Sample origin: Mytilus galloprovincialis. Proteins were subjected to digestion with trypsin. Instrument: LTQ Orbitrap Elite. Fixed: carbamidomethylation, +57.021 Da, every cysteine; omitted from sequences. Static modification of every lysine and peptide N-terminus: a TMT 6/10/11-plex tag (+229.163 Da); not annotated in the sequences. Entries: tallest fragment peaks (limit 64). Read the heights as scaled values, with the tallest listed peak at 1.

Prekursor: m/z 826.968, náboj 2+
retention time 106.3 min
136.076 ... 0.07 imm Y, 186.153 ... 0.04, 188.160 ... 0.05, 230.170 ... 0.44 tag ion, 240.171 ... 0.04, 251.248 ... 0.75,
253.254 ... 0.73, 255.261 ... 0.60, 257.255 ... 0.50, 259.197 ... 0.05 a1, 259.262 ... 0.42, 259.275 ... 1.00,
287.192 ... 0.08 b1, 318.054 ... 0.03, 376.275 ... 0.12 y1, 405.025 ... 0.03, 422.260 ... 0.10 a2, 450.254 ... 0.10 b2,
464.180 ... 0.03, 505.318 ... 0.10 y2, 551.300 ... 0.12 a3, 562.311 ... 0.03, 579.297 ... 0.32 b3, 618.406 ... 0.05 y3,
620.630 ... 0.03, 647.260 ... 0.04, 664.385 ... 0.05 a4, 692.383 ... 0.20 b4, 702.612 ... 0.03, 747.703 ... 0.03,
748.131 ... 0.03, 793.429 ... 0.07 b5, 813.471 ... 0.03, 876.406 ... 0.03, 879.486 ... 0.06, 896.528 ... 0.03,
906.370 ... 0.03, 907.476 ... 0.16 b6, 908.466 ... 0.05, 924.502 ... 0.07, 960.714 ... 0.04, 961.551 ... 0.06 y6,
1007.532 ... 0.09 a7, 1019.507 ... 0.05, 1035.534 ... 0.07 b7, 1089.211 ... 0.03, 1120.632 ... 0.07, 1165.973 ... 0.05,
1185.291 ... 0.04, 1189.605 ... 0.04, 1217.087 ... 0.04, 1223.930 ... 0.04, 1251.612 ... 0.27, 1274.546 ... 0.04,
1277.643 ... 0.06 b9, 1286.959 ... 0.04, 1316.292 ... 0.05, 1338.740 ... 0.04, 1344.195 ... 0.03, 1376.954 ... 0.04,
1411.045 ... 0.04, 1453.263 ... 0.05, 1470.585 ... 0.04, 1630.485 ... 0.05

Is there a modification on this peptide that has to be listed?
Modifications to report: none.

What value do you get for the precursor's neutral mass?
By the relation M = (m/z − 1.00728) × 2, M is 1651.921 Da.

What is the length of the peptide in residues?
Residue count: 10.

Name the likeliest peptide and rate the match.
GYELTNQLEK - confident, 99%

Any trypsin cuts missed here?
No missed sites.

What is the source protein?
26S proteasome regulatory subunit RPN3 (MGAL_10B088474, A0A8B6GHX0), residues 212 to 221.

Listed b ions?
b1, b2, b3, b4, b5, b6, b7 and b9.

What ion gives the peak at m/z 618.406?
mz=618.406; ion=y3; description=the last 3 residues (LEK), charge 1+